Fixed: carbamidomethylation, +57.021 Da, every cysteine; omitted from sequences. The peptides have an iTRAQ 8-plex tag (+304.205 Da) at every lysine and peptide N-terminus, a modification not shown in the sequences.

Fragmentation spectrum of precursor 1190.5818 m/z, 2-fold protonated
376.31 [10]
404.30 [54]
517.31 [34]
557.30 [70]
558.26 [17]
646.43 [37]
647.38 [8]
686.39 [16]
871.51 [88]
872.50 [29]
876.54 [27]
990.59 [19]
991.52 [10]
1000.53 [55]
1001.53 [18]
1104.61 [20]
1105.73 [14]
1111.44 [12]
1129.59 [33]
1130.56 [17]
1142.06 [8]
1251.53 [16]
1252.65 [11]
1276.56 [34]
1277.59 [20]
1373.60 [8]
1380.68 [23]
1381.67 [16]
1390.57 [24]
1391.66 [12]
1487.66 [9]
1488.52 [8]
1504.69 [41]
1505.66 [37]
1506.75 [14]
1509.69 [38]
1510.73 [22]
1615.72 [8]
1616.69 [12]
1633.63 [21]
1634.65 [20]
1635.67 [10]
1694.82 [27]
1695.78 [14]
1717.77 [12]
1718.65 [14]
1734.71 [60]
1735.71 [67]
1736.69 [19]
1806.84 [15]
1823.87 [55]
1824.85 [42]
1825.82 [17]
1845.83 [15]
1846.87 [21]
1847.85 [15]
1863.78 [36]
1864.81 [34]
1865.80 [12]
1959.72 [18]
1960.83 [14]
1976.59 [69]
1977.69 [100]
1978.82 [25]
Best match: VLETENNFEEGQEPSPTR 0.99
Modified residues: only the fixed ones | Monoisotopic mass: 2379.1497 Da | Precursor mass error: -0.3 ppm | Explained intensity: 82% | Cleavages seen: 12 of 17 | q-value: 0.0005 | Observed mass: 2379.149 Da
Annotation:
mz,ion
376.31,a1
404.30,b1
517.31,b2
557.30,y5
558.26,y5 13C
646.43,b3
647.38,b3 13C
686.39,y6
871.51,y8
872.50,y8 13C
876.54,b5
990.59,b6
991.52,b6 13C
1000.53,y9
1001.53,y9 13C
1104.61,b7
1105.73,b7 13C
1111.44,y10-H2O
1129.59,y10
1130.56,y10 13C
1251.53,b8
1252.65,b8 13C
1276.56,y11
1277.59,y11 13C
1373.60,y12-NH3
1380.68,b9
1381.67,b9 13C
1390.57,y12
1391.66,y12 13C
1487.66,y13-NH3
1488.52,y13-NH3 13C
1504.69,y13
1505.66,y13 13C
1509.69,b10
1510.73,b10 13C
1615.72,y14-H2O
1616.69,y14-NH3
1633.63,y14
1634.65,y14 13C
1694.82,b12
1695.78,b12 13C
1717.77,y15-NH3
1718.65,y15-NH3 13C
1734.71,y15
1735.71,y15 13C
1806.84,b13-NH3
1823.87,b13
1824.85,b13 13C
1845.83,y16-H2O
1846.87,y16-NH3
1847.85,y16-NH3 13C
1863.78,y16
1864.81,y16 13C

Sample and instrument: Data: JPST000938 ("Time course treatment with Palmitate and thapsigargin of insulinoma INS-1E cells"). Organism(s): Rattus rattus. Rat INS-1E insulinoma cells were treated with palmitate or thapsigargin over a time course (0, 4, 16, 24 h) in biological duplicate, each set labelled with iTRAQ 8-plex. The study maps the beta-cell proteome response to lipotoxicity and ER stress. Conditions of this sample: material: INS-1E insulinoma cells; strain: INS-1E. Proteolytic enzyme: trypsin. Measured on LTQ Orbitrap Velos (CID). The fragment scans are low resolution (about ±0.5 m/z).